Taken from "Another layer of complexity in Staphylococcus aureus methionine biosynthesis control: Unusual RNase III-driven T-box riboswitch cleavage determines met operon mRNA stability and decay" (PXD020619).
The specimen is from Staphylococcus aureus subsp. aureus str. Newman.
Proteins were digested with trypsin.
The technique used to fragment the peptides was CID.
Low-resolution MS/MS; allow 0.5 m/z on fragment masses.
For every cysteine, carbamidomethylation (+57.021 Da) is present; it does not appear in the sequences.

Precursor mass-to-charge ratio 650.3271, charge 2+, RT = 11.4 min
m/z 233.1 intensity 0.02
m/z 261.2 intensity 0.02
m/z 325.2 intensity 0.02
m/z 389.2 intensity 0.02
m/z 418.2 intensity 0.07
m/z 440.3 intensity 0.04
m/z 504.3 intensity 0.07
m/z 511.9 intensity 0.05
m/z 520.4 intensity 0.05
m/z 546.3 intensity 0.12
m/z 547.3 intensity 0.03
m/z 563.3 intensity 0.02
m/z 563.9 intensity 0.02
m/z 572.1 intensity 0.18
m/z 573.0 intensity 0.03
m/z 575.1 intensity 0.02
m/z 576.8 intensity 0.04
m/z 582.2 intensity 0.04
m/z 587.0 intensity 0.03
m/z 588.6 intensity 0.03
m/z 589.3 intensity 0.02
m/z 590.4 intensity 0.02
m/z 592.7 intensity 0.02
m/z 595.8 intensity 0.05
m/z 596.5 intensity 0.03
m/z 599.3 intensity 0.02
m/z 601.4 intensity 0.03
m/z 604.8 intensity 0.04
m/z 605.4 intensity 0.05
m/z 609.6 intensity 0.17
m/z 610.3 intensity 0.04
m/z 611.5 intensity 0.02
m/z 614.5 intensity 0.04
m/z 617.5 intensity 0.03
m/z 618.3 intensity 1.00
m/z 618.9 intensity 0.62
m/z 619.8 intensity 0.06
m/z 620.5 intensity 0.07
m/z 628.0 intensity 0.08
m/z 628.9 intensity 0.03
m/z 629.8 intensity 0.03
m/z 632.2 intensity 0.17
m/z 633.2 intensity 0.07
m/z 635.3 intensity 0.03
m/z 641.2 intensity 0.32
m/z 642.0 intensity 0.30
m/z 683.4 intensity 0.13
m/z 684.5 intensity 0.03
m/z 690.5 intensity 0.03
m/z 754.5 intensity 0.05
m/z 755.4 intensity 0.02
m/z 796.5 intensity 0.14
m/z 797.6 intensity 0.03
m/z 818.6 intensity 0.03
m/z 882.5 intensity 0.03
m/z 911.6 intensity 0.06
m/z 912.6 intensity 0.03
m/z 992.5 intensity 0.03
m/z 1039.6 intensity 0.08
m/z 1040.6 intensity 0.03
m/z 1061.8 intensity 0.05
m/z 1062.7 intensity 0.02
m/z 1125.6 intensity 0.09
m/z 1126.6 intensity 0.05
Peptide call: M(+15.99)IQDLHKQDR
Confidence: 99%
Modifications: oxidation on M1
Elemental formula: C53H90N18O18S
Monoisotopic mass: 1298.6401 Da
Share of listed intensity explained: 30%
Bonds covered: 8 of 9
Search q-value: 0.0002
Protein: Ribosome-binding factor A (rbfA, A6QGG9)
Measured neutral mass: 1298.640 Da
Residues the ladder does not order: Q8-D9
Labelled peaks: a2 at 233.1, b2 at 261.2, b3 at 389.2, y3 at 418.2, b4 at 504.3, y4 at 546.3, y4 iso1 at 547.3, y9++ at 576.8, a5 at 589.3, b5-H2O at 599.3, p-H2O++ at 641.2, y5 at 683.4, y5 iso1 at 684.5, b6 at 754.5, b6 iso1 at 755.4, y6 at 796.5, y6 iso1 at 797.6, b7 at 882.5, y7 at 911.6, y7 iso1 at 912.6, b8-H2O at 992.5, y8 at 1039.6, y8 iso1 at 1040.6, b9 at 1125.6, b9 iso1 at 1126.6